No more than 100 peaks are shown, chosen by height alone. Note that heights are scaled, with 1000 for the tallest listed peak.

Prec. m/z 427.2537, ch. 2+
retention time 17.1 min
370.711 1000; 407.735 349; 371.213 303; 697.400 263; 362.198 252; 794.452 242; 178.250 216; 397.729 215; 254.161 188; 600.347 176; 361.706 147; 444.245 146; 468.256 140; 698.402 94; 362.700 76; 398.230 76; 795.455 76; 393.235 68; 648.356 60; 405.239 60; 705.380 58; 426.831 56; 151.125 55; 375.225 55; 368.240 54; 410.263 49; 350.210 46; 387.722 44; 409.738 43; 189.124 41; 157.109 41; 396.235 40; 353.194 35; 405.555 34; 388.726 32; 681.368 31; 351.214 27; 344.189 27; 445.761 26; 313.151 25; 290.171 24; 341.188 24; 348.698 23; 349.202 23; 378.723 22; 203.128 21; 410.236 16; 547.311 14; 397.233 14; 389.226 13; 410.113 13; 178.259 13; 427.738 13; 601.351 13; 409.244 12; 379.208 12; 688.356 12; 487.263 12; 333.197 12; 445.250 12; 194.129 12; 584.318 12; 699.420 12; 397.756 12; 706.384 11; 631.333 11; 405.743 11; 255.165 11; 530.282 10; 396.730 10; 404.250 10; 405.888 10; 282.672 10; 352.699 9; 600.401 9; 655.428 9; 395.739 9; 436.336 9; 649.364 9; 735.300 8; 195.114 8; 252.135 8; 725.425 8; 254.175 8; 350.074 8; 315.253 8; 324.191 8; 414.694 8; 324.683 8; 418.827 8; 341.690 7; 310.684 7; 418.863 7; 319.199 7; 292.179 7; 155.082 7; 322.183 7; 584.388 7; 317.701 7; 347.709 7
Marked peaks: 189.12 -> y(2) +GL; 290.17 -> y(3) +T; 444.25 -> y(5) +PG; 600.35 -> y(6) +R; 697.40 -> y(7) +P; 254.16 -> b(2) +RP; 410.26 -> b(3) +R; 282.67 -> b(5)(2+) +PG; 333.20 -> b(6)(2+) +T; 361.71 -> b(7)(2+) +G; 393.24 -> b(3)-NH3; 547.31 -> b(5)-NH3; 648.36 -> b(6)-NH3; 324.19 -> b(6)-H2O(2+); 324.68 -> b(6)-NH3(2+); 705.38 -> b(7)-NH3; 352.70 -> b(7)-H2O(2+); 353.19 -> b(7)-NH3(2+); 313.15 -> int(PGTG); 351.21 -> int(PRP); 255.17 -> b(2) 13C; 445.25 -> y(5) 13C; 601.35 -> y(6) 13C; 649.36 -> b(6)-NH3 13C; 698.40 -> y(7) 13C; 706.38 -> b(7)-NH3 13C
Assignment: RPRPGTGL
Reliability: probable, 95%
Mods: none
Mass error: -0.2 ppm
Cleavages seen: 6 of 7
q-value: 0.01
From protein: Transmembrane emp24 domain-containing protein 9 (TMED9, Q9BVK6)
Protein's organism: Homo sapiens

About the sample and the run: The specimen is from Homo sapiens. Conditions of this sample: strain: JY cell line. Prep note: protease digestion skipped. The experiment used CID for fragmentation.